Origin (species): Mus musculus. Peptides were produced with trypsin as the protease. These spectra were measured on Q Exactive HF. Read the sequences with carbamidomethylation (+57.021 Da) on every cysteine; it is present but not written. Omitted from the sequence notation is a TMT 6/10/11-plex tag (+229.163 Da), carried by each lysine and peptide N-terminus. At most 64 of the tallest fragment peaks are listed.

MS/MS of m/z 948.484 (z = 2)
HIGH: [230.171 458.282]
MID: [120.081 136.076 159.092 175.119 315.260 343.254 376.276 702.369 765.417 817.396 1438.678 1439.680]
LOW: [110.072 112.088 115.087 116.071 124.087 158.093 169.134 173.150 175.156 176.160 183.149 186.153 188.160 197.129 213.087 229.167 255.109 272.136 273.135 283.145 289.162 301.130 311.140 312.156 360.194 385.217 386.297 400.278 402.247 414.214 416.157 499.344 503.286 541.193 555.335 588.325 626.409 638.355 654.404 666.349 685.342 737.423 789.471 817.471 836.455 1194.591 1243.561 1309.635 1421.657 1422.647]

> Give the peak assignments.
immonium R-17 = 112.09, immonium F = 120.08, immonium Y = 136.08, y1-17 = 158.09, immonium W = 159.09, int. PV-28 = 169.13, y1 = 175.12, int. PV = 197.13, int. DP = 213.09, tag ion = 230.17, y2-17 = 272.14, int. NW-28 = 273.14, int. YF-28 = 283.15, y2 = 289.16, int. NW = 301.13, int. YF = 311.14, int. DPV = 312.16, a1 = 315.26, b1 = 343.25, int. PVY = 360.19, y3-17 = 385.22, y3 = 402.25, int. NWL = 414.21, int. DNW = 416.16, b2 = 458.28, int. YFDD = 541.19, b3 = 555.34, y4 = 588.33, a4 = 626.41, b4 = 654.40, y5-17 = 685.34, y5 = 702.37, a5 = 789.47, y6 = 817.40, b5 = 817.47, b8 = 1194.59, y11-17 = 1421.66, y11 = 1438.68, y11+i = 1439.68

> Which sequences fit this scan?
IDPVYFDDNWLNR - 0.99

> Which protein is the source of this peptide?
Protein Hook homolog 3 (Hook3, Q8BUK6), residues 48 to 60.